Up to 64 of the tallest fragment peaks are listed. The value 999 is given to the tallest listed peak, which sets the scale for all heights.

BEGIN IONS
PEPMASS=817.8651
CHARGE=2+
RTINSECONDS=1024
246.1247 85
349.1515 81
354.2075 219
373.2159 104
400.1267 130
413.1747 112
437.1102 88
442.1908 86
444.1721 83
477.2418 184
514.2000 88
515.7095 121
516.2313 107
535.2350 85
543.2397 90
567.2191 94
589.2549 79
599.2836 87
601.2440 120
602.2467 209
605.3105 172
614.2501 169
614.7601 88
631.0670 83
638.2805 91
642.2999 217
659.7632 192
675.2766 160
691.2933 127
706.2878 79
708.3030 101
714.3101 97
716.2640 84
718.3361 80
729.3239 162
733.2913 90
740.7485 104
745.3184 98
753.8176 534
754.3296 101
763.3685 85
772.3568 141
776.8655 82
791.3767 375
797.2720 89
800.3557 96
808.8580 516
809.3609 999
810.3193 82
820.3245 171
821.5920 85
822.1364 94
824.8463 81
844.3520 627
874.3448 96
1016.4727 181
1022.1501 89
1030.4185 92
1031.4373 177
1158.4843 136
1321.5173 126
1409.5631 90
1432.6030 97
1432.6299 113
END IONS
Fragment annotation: precursor-NH3^2 = 809.3609, b7 = 844.3520, y12^2 = 753.8176, precursor-H2O^2 = 808.8580, y6 = 791.3767, b3 = 354.2075, b5 = 642.2999, b10^2 = 659.7632, y4 = 477.2418, y5 = 605.3105, b6 = 729.3239, b9 = 1158.4843, b8^2 = 515.7095, b8 = 1030.4185, y11 = 1409.5631, int(PQC[Carbamidomethyl]Q) = 514.2000
Peptide candidates:
* KPQC[Carbamidomethyl]QSDWQC[Carbamidomethyl]LGK - near certain
Modified residues: carbamidomethylation on C4 and carbamidomethylation on C10
Elemental formula: C68H107N21O22S2
Theoretical neutral mass: 1633.7341 Da
Mass error: -11.3 ppm
Termini: one end was not made by the enzyme
Order not shown by the fragments: C4-Q5, L11-K13

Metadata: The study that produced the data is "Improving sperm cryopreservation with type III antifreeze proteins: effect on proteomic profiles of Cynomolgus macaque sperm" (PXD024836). Sample details: organism: Macaca fascicularis; material: sperm. Proteins were proteolysed with trypsin. The instrument used was timsTOF Pro.